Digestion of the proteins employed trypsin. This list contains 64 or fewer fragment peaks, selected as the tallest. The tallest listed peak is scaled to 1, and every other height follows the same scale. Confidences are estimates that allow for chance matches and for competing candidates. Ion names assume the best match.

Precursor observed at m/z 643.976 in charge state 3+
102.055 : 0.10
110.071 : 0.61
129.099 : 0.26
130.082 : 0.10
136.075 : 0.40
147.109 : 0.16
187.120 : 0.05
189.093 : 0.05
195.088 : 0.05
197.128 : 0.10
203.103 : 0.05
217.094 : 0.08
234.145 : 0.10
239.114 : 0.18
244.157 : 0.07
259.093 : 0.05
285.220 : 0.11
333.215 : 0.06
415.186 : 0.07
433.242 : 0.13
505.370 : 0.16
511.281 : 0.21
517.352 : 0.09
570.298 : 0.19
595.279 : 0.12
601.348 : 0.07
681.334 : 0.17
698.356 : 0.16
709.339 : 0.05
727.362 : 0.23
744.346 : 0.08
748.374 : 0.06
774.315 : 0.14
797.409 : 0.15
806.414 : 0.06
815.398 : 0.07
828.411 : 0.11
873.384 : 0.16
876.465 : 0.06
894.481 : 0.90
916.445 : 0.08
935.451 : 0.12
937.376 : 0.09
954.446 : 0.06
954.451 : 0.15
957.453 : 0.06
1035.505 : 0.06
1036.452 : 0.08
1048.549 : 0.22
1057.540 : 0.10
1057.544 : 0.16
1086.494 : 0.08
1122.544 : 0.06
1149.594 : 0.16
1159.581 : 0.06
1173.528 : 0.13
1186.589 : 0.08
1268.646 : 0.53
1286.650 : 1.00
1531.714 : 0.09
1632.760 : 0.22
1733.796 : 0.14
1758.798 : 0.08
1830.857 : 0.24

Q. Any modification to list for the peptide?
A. No reportable modification.

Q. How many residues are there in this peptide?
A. Number of residues: 18.

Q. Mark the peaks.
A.
mz,ion
433.242,y5
570.298,y6
698.356,y7
894.481,y9
1057.544,y10
1186.589,y11
1531.714,y14
1632.760,y15
1733.796,y16
1830.857,y17
197.128,b2
744.346,b7
873.384,b8
1036.452,b9
681.334,y7-NH3
876.465,y9-H2O
415.186,int. PTTD
102.055,immonium E
110.071,immonium H
136.075,immonium Y

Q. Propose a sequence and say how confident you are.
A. VPTTDTEEYPVQHGSAAK
ID confidence: very strong